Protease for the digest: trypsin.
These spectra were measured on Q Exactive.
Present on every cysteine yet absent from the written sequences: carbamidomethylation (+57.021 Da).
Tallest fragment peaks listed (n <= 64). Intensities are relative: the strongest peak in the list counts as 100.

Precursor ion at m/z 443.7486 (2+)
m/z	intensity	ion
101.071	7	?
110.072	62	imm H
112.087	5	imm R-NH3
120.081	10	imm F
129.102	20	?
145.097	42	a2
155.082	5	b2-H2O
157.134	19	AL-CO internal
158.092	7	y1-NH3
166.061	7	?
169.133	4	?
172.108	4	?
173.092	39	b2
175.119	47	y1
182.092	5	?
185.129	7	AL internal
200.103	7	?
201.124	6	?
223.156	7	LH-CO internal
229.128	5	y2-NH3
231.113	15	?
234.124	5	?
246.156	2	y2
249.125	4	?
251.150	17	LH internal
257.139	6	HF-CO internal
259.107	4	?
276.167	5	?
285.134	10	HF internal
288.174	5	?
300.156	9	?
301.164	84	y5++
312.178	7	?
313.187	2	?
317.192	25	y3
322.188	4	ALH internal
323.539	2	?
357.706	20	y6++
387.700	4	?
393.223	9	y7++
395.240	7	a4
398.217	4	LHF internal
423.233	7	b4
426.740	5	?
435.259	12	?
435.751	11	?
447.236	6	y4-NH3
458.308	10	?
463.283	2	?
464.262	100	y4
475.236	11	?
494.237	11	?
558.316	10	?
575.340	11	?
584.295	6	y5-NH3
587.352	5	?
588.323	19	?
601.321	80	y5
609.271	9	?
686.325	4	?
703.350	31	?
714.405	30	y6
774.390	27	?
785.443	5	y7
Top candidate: TALHFAAR
Match confidence: 99%
Mods: none
Calculated monoisotopic mass: 885.4821 Da
Precursor error: +0.6 ppm
Observed mass: 885.483 Da